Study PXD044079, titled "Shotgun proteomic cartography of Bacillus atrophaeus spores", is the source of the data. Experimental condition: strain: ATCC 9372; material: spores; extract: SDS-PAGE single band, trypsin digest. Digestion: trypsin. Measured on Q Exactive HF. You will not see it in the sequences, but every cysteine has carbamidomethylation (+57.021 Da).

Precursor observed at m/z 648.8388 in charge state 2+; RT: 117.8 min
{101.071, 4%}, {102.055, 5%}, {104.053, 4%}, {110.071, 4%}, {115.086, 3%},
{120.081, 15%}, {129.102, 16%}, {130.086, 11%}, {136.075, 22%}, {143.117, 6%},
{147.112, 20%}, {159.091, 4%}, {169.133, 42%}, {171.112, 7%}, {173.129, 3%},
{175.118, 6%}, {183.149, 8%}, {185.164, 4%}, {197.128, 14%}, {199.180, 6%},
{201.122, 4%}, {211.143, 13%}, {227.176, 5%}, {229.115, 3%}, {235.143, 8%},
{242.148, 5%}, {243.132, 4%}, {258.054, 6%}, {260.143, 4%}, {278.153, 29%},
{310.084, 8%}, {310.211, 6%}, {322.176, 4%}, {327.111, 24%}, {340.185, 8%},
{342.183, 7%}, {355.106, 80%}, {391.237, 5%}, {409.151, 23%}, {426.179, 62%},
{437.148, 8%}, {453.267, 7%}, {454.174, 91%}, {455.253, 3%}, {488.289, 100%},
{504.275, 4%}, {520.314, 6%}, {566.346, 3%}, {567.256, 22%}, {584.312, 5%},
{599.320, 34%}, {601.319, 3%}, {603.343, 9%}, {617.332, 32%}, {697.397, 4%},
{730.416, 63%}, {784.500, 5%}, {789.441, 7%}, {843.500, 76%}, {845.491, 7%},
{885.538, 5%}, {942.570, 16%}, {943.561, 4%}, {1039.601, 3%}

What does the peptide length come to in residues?
Residue count: 11.

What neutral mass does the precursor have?
Multiplying (m/z − 1.00728) by 2 gives a neutral mass of 1295.663 Da.

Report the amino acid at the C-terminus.
Lysine [K].

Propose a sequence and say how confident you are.
CN(-17.03)PVLLEPIMK (90%)

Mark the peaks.
102.055 is imm. E | 104.053 is imm. M | 129.102 is y1-H2O | 130.086 is y1-NH3 | 147.112 is y1 | 169.133 is internal PV-CO | 183.149 is internal PI-CO | 197.128 is internal PV | 199.180 is internal LL-CO | 211.143 is internal PI | 227.176 is internal LL | 243.132 is internal LE | 258.054 is b2 | 260.143 is y2-H2O | 278.153 is y2 | 310.211 is internal PVL | 322.176 is internal LEP-H2O | 327.111 is a3 | 340.185 is internal LEP | 342.183 is internal PIM | 355.106 is b3 | 391.237 is y3 | 426.179 is a4 | 437.148 is b4-NH3 | 453.267 is internal LLEP | 454.174 is b4 | 488.289 is y4 | 520.314 is y9++ | 567.256 is b5 | 599.320 is y5-H2O | 617.332 is y5 | 730.416 is y6 | 843.500 is y7 | 942.570 is y8

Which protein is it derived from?
Elongation factor G (fusA, A0ABN3ZF15), residues 595 to 605.

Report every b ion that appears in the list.
b2, b3, b4 and b5.

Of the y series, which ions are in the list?
y1, y2, y3, y4, y5, y6, y7, y8 and y9.

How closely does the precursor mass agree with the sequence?
The calculated m/z comes out at 648.8382, for an error of +1.0 ppm.